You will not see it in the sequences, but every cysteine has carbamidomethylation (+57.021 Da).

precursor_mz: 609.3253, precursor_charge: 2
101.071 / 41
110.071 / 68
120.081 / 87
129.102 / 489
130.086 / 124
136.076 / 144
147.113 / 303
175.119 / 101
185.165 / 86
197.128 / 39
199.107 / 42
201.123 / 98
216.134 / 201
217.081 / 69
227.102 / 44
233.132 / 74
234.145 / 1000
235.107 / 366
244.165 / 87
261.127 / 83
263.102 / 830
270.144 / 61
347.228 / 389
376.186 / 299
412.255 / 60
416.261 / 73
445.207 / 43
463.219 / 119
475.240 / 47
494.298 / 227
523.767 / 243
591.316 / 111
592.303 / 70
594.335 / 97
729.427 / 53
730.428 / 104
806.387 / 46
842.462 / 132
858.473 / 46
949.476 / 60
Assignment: not identified

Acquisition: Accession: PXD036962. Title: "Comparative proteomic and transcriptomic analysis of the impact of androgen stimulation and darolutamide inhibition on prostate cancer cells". The biological source of the sample is Homo sapiens. Experimental condition: strain: VCaP; material: prostate cancer cell line. The protease here was trypsin. Acquired on Q Exactive Plus with HCD.